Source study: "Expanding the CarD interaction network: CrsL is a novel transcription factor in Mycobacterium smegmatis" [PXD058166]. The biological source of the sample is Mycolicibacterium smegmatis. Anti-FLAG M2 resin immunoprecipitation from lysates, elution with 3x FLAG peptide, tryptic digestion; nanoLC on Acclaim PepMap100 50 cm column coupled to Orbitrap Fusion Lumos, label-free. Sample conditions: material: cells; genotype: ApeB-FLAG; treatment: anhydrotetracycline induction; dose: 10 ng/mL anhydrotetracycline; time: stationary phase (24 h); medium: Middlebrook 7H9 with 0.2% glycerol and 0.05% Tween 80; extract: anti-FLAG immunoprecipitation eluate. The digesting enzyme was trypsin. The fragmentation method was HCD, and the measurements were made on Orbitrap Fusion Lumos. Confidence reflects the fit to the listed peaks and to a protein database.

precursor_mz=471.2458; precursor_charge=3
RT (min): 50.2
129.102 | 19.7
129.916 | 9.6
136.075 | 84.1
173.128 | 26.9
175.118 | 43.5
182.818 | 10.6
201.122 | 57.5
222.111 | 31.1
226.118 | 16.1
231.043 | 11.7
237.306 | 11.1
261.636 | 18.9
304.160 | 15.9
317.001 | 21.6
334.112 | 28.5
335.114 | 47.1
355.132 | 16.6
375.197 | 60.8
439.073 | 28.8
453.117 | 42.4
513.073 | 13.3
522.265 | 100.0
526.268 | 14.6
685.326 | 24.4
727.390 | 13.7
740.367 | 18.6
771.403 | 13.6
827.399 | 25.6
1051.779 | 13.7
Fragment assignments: 175.118 y1 +R, 304.160 y2 +E, 375.197 y3 +A, 522.265 y4 +F, 261.636 y4^2, 685.326 y5 +Y, 827.399 y7 +AA, 727.390 b7, 201.122 a2, 136.075 imm(Y)
Interpretation: DIDKLAAYFAER (high, 99%)
Monoisotopic mass: 1410.7143 Da
Error: +0.9 ppm
Explained intensity: 53%
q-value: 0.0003
Protein match: 2,4-dienoyl-coA reductase (MSMEG_5124, A0R2I2)
Organism: Mycolicibacterium smegmatis
Neutral mass: 1410.716 Da
Order not fixed by the main ion series: D1-L5